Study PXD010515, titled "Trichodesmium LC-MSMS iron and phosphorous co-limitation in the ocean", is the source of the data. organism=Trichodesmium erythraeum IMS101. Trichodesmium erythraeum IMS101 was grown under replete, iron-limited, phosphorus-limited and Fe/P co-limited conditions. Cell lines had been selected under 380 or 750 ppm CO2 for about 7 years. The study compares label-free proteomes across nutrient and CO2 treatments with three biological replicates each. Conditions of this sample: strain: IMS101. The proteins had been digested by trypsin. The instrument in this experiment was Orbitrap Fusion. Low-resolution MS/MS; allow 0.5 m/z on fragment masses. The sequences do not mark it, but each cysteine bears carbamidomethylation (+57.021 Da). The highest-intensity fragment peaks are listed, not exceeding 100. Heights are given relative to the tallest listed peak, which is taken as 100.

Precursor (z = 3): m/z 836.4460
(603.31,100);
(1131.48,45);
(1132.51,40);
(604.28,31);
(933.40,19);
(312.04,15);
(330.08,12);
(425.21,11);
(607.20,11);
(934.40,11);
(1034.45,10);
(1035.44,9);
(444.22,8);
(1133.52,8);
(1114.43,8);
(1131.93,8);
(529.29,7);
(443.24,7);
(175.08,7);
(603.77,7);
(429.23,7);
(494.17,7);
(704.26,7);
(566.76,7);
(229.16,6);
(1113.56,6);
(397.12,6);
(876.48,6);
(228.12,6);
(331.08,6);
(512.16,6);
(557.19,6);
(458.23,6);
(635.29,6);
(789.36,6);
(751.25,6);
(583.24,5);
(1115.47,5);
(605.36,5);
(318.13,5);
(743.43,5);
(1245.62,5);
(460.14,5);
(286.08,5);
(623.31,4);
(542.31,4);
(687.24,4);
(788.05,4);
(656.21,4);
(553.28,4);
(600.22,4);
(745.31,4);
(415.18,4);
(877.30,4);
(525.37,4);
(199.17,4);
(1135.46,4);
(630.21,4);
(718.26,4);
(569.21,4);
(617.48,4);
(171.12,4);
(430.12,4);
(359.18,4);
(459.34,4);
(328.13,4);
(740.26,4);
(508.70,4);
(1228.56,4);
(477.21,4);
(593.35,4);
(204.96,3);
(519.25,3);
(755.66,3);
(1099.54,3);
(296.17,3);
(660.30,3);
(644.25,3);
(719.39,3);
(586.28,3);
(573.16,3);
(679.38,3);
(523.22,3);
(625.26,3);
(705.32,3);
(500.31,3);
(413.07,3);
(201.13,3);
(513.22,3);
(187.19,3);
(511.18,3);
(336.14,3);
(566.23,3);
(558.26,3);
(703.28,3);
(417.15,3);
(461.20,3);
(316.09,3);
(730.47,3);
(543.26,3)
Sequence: LDTLVSIFGLGM(+15.99)LPTGSADPFALR - 99%
PTMs: oxidation on M12
Calculated mass: 2506.3141 Da
Precursor mass error: +0.8 ppm
Species: Trichodesmium erythraeum
Precursor neutral mass: 2506.316 Da
Ions assigned: y1 at 175.08 | y3 at 359.18 | y5 at 603.31 | y6 at 718.26 | y7 at 789.36 | y8 at 876.48 | y9 at 933.40 | y10 at 1034.45 | y11 at 1131.48 | b2 at 229.16 | b3 at 330.08 | b4 at 443.24 | b5 at 542.31 | y11-H2O at 1113.56 | b3-H2O at 312.04 | b4-H2O at 425.21 | a2 at 201.13 | y8 13C at 877.30 | y9 13C at 934.40